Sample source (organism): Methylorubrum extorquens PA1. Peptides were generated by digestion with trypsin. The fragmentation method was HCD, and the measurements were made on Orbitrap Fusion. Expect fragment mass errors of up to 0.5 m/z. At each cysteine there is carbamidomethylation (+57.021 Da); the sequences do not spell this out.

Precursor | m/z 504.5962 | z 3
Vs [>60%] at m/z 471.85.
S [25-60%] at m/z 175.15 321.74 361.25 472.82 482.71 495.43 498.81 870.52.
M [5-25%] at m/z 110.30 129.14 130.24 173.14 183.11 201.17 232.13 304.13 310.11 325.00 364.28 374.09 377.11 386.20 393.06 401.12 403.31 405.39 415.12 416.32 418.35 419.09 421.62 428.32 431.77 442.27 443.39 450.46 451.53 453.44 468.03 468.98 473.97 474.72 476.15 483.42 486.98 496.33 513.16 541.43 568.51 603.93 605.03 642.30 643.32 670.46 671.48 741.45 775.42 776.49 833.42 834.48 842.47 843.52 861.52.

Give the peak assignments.
129.14: a1, 175.15: y1, 321.74: y5²⁺, 386.20: y6²⁺, 415.12: y11³⁺, 442.27: b4, 495.43: b9-H2O²⁺, 498.81: precursor-H2O³⁺, 541.43: b5, 568.51: b10²⁺, 603.93: b11²⁺, 642.30: y5, 643.32: y5 M+1, 670.46: b6, 671.48: b6 M+1, 741.45: b7, 842.47: y7, 843.52: y7 M+1, 870.52: b8

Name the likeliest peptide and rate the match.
{"RIATVEAEHQAMR": "very strong"}